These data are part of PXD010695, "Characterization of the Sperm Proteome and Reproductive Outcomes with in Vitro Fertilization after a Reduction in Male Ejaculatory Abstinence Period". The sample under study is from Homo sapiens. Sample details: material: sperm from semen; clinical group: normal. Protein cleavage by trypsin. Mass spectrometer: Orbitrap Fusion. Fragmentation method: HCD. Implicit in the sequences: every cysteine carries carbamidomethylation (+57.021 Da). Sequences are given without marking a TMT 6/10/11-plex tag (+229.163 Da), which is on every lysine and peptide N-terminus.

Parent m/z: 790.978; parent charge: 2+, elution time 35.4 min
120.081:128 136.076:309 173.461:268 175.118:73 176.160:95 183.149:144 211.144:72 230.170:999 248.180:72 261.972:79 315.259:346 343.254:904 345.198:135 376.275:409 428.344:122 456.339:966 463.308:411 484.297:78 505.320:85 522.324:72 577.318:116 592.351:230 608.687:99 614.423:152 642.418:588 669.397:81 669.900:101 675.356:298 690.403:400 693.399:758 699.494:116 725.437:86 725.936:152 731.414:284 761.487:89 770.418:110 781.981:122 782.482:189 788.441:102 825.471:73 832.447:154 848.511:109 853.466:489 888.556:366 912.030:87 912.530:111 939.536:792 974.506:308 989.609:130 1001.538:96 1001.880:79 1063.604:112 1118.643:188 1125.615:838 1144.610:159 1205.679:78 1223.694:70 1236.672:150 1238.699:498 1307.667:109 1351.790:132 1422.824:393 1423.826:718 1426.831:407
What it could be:
  LLWFVTESK [99%]
PTMs: only the fixed ones; Molecular formula: C71[13C]8H123N13[15N]2O18; Calculated mass: 1579.9380 Da; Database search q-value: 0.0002; Protein's organism: Homo sapiens
What each peak is:
cleaved tag 230.170
b2 456.339
b1 343.254
y7 1125.615
y6 939.536
y4 693.399
b3 642.418
y8 1238.699
y2 463.308
y1 376.275
b5 888.556
a1 315.259
y3 592.351
b7 1118.643
a3 614.423
b6 989.609
imm(F) 120.081
a2 428.344
b8 1205.679
Another precursor seems to contribute: SPYLYPLYGLGELPQGFAR [z=3] - y1 175.118, b3 577.318, y6 675.356, b4 690.403, y7 788.441, b5 853.466, y9 974.506, b7 1063.604, y11 1144.610, y12 1307.667